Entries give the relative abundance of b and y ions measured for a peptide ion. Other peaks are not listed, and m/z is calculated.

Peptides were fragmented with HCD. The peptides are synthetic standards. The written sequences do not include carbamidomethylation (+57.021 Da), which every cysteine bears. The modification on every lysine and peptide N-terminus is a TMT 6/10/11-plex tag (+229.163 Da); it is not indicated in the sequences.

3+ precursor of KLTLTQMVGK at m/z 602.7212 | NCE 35
266.69 2 y(3) 2+
294.22 8 b(1) 2+
350.76 12 b(2) 2+
376.28 12 y(1)
396.24 1 y(5) 2+
401.28 45 b(3) 2+
433.30 81 y(2)
457.83 36 b(4) 2+
508.35 44 b(5) 2+
532.37 60 y(3)
553.83 6 y(8) 2+
572.38 100 b(6) 2+
587.43 5 b(1)
637.90 49 b(7) 2+
663.41 38 y(4)
687.43 17 b(8) 2+
700.51 3 b(2)
715.94 3 b(9) 2+
791.46 12 y(5)
801.56 5 b(3)
892.51 12 y(6)
914.64 5 b(4)
1005.60 3 y(7)
1015.69 4 b(5)
1106.64 2 y(8)
1143.75 4 b(6)
1219.73 1 y(9)
1274.79 1 b(7)

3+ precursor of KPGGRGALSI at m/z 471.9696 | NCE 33
132.10 20 y(1)
219.13 30 y(2)
294.22 100 b(1) 2+
332.22 5 y(3)
414.24 5 y(9) 2+
541.85 5 b(7) 2+
587.43 5 b(1)
598.39 5 b(8) 2+
641.90 10 b(9) 2+
827.47 45 y(9)